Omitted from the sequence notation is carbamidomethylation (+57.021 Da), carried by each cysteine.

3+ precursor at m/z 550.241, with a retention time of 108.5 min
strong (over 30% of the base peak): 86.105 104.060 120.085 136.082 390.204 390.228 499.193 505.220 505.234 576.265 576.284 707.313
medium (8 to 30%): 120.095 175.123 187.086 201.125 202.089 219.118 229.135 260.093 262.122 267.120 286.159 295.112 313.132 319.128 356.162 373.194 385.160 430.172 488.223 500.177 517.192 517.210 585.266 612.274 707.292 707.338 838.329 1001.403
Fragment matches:
175.123  y1 +R
390.204  y4 +SGA
505.234  y5 +D
576.265  y6 +A
707.313  y7 +M
838.329  y8 +M
1001.403  y9 +Y
229.135  y2-NH3
286.159  y3-NH3
373.194  y4-NH3
187.086  y4-NH3++
488.223  y5-NH3
430.172  b4-H2O
517.210  b5-H2O
Proposed peptide: EGFNSIYMMADSGAR
P(correct): 0.99
Other contenders: none in contention
Modifications: none
Molecular formula: C69H105N19O24S2
Calculated monoisotopic mass: 1647.7021 Da
Intensity explained: 39%
Cleavages seen: 7 of 14
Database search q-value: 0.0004
Protein match: Bifunctional DNA-directed RNA polymerase subunit beta-beta' (rpoBC, O25806)
Residues: 2082-2096
Measured neutral mass: 1647.701 Da

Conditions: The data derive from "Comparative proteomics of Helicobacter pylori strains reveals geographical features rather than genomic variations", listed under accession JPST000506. Recorded for this sample: organism: Helicobacter pylori. The protein sample was treated with trypsin for digestion.